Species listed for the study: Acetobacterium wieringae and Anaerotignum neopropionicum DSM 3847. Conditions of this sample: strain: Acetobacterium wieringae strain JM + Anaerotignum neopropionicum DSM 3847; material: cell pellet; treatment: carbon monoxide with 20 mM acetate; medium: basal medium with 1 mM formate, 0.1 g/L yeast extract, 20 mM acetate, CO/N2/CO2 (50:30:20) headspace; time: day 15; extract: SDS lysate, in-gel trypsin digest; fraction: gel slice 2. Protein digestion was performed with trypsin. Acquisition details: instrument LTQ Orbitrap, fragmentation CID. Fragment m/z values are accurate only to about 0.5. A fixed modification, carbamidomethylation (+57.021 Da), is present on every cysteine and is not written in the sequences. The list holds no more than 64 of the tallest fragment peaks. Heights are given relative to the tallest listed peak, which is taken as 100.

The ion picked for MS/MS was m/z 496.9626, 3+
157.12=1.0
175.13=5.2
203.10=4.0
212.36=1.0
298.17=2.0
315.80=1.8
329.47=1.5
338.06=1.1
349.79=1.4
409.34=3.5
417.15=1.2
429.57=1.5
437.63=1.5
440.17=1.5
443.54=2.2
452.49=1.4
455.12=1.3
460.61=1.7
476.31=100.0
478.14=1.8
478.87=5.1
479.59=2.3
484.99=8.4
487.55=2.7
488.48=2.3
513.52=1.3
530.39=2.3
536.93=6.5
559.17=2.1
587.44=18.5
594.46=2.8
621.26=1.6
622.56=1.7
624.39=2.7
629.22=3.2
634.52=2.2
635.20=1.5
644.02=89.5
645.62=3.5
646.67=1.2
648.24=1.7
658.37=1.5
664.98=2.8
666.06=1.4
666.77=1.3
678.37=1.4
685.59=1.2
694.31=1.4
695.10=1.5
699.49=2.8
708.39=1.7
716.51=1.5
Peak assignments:
b2: 203.10
b3-H2O: 298.17
y7 2+: 409.34
y4: 530.39
b6: 559.17
y11 2+: 587.44
y5: 629.22
y12 2+: 644.02
y6-NH3: 699.49
Sequence: TTLTAAITSVLNKR
Confidence: 99%
PTMs: none | Formula: C64H117N19O21 | Theoretical neutral mass: 1487.8671 Da | Matched intensity: 40% | Cleavages seen: 6 of 13 | Measured neutral mass: 1487.866 Da | Residues the ladder does not order: T4-A6, T8-S9, L11-R14